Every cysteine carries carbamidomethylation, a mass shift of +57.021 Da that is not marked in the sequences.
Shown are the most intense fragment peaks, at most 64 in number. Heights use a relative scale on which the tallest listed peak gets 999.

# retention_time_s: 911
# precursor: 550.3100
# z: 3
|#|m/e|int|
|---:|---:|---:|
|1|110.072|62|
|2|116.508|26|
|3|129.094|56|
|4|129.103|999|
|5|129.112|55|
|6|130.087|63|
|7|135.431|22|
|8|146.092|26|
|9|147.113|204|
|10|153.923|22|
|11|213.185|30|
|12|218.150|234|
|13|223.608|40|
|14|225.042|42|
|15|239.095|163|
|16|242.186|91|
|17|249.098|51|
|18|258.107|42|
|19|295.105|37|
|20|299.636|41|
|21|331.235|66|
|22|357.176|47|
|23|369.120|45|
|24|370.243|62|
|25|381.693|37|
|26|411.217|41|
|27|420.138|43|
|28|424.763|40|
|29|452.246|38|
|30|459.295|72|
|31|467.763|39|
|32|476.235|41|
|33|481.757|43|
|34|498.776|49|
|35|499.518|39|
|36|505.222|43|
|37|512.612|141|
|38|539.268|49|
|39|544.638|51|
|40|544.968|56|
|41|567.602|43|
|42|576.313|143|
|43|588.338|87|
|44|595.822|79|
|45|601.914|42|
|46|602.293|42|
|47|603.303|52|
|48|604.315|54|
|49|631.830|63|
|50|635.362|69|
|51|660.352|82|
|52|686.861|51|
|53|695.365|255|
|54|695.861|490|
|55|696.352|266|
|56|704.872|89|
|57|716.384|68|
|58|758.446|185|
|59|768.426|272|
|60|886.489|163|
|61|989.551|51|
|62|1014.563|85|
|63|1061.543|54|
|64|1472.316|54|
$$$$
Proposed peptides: {"LKQQHQQAVEQIAK": "99%"}
Modified residues: none; Molecular formula: C71H121N23O22; Calculated mass: 1647.9057 Da; Precursor mass error: +1.5 ppm; Protein match: Coiled-coil domain-containing protein 89 (CCDC89, Q8N998); Taxon: Homo sapiens
Assignments: 110.072 [H immonium]; 129.103 [y1-H2O]; 130.087 [y1-NH3]; 147.113 [y1]; 218.150 [y2]; 242.186 [b2]; 258.107 [EQ internal]; 331.235 [y3]; 357.176 [VEQ internal]; 370.243 [b3]; 459.295 [y4]; 481.757 [b8^2+]; 498.776 [y9-H2O^2+]; 512.612 [y13^3+]; 544.638 [p-NH3^3+]; 544.968 [p-NH3^3+ 13C]; 576.313 [y10^2+]; 588.338 [y5]; 595.822 [b10^2+]; 631.830 [y11-NH3^2+]; 635.362 [b5]; 695.365 [y12-H2O^2+]; 695.861 [y12-NH3^2+]; 716.384 [b12^2+]; 758.446 [y7]; 768.426 [y13^2+]; 886.489 [y8]; 1014.563 [y9]

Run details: Biological source: Homo sapiens. The peptide ions were fragmented by HCD.